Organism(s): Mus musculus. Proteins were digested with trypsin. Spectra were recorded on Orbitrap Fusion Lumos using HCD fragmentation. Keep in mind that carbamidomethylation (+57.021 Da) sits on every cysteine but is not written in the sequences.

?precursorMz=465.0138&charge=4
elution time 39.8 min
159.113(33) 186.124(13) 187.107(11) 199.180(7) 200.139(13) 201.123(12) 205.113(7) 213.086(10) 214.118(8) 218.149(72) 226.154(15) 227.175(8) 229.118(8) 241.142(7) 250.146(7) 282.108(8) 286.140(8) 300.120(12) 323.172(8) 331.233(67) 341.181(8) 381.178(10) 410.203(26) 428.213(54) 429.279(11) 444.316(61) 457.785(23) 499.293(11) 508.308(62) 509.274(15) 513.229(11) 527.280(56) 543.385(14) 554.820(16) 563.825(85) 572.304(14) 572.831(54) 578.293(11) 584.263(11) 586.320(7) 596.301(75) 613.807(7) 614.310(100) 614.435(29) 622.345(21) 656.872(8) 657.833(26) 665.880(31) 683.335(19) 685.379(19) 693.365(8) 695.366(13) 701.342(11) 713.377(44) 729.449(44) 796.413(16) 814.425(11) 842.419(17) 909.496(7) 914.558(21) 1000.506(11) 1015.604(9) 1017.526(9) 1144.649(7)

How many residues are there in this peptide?
18 amino acid residues.

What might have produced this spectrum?
KPDSVSVETGKDAVILAK
Confidence in the match: 0.99

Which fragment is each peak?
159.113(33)[internal SV-CO] 186.124(13)[internal GK] 187.107(11)[internal SV] 199.180(7)[internal IL-CO] 200.139(13)[y2-H2O] 201.123(12)[y2-NH3] 205.113(7)[?] 213.086(10)[internal PD] 214.118(8)[?] 218.149(72)[y2] 226.154(15)[b2] 227.175(8)[internal IL] 229.118(8)[internal VE] 241.142(7)[?] 250.146(7)[?] 282.108(8)[internal PDS-H2O] 286.140(8)[internal DAV] 300.120(12)[internal PDS] 323.172(8)[b3-H2O] 331.233(67)[y3] 341.181(8)[b3] 381.178(10)[?] 410.203(26)[b4-H2O] 428.213(54)[b4] 429.279(11)[y8^2] 444.316(61)[y4] 457.785(23)[y9^2] 499.293(11)[?] 508.308(62)[y10^2] 509.274(15)[b5-H2O] 513.229(11)[?] 527.280(56)[b5] 543.385(14)[y5] 554.820(16)[?] 563.825(85)[y11-H2O^2] 572.304(14)[?] 572.831(54)[y11^2] 578.293(11)[?] 584.263(11)[?] 586.320(7)[a6] 596.301(75)[b6-H2O] 613.807(7)[b12-NH3^2] 614.310(100)[b6] 614.435(29)[?] 622.345(21)[?] 656.872(8)[y13-H2O^2] 657.833(26)[b13^2] 665.880(31)[y13^2] 683.335(19)[?] 685.379(19)[?] 693.365(8)[?] 695.366(13)[b7-H2O] 701.342(11)[?] 713.377(44)[b7] 729.449(44)[y7] 796.413(16)[?] 814.425(11)[a8] 842.419(17)[b8] 909.496(7)[?] 914.558(21)[y9] 1000.506(11)[b10] 1015.604(9)[y10] 1017.526(9)[?] 1144.649(7)[y11]

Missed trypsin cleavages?
1, located after K11.

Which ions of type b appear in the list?
b2, b3, b4, b5, b6, b7, b8, b10 and b13.

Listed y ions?
y2, y3, y4, y5, y7, y8, y9, y10, y11 and y13.

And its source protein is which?
Myosin-binding protein C, fast-type (Mybpc2, Q5XKE0), residues 53 to 70.